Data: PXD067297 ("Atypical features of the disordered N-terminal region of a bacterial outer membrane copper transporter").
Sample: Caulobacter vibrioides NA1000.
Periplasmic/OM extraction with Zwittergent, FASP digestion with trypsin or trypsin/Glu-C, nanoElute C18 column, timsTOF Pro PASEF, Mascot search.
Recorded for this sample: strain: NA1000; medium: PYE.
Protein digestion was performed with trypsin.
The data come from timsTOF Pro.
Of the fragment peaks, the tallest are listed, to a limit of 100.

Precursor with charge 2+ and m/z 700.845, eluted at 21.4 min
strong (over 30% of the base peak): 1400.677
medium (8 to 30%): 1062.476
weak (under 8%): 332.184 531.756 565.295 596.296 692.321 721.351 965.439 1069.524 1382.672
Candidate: (pyro)-QVKPEDNGFAQGK
Est. probability: 90%
Other candidates: none
Formula: C61H93N17O21; Monoisotopic mass: 1399.6732 Da; Explained intensity: 95%; Bond coverage: 4 of 12; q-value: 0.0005; Taxon: Caulobacter vibrioides; Observed mass: 1399.675 Da; Residues whose order the peaks leave open: Q1-K3, N7-K13
Peaks accounted for: 721.351 y7+, 965.439 y9+, 1062.476 y10+, 531.756 y10++, 565.295 b5+, 692.321 parent-NH3++, 1400.677 parent+